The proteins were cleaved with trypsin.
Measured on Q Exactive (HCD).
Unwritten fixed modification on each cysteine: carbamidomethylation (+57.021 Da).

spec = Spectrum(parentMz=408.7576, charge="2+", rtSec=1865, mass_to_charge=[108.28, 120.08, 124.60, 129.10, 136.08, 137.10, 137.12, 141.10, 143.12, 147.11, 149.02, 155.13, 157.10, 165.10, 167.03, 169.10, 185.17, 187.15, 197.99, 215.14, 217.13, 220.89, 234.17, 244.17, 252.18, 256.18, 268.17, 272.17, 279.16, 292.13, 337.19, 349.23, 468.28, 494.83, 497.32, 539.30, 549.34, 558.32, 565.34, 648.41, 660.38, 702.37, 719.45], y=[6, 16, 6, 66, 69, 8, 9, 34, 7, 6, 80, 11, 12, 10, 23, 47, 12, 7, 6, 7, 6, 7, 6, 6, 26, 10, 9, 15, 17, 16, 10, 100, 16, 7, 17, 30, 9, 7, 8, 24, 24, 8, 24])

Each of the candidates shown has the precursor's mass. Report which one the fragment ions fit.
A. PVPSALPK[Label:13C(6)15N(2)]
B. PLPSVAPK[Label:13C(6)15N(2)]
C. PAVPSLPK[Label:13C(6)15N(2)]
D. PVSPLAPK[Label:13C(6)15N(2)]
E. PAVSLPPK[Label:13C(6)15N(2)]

Selected: E, PAVSLPPK[Label:13C(6)15N(2)].

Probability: 0.99
Annotation: 137.12 (y1-H2O), 141.10 (a2), 155.13 (y1), 169.10 (b2), 234.17 (y2-H2O), 252.18 (y2), 268.17 (b3), 337.19 (b4-H2O), 349.23 (y3), 468.28 (b5), 549.34 (y5), 565.34 (b6), 648.41 (y6), 719.45 (y7)